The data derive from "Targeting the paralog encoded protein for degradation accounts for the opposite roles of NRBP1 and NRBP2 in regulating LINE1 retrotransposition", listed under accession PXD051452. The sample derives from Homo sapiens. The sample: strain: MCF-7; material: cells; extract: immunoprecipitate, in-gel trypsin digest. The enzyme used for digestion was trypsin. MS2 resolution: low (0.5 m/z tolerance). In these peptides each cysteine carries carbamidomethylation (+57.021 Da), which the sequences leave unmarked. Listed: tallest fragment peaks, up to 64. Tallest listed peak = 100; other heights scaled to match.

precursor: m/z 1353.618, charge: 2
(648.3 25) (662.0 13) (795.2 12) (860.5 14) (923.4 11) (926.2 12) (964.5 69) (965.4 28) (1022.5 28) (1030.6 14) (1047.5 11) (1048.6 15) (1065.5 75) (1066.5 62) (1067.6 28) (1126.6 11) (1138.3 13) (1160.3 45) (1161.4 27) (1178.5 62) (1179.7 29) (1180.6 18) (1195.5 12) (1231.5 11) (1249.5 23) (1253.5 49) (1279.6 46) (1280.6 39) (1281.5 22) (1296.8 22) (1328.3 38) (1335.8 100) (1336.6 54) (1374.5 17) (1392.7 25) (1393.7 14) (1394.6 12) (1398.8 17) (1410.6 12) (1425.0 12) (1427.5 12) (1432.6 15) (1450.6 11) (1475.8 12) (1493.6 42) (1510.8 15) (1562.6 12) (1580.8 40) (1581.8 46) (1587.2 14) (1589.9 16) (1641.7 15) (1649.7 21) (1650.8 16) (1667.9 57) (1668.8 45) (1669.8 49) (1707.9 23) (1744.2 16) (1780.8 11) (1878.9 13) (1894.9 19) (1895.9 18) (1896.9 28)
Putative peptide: NSADCTYNLSSTLTLTSTQYNSHK, firm
Molecular formula: C112H176N32O44S | Monoisotopic mass: 2705.2239 Da | Explained intensity: 59% | Bond coverage: 14 of 23 | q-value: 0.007 | Precursor neutral mass: 2705.221 Da | Termini: one end was not made by the enzyme
Fragment assignments:
mz,ion
1065.5,y9
964.5,y8
1178.5,y10
1066.5,y9+i
1667.9,y15
1253.5,y22²⁺
1279.6,y11
1581.8,y14+i
1160.3,y20²⁺
1668.8,y15+i
1493.6,y13
1580.8,y14
1280.6,y11+i
1179.7,y10+i
965.4,y8+i
1392.7,y12
648.3,y5
1296.8,y23²⁺
1894.9,y17
1895.9,y17+i
1048.6,y9-NH3
1641.7,b15
860.5,y7-NH3
1393.7,y12+i
926.2,b8
1410.6,b13-NH3
1475.8,y13-H2O
1427.5,b13
1195.5,b11-H2O
795.2,b7-NH3
1047.5,y9-H2O
1126.6,b10
1780.8,y16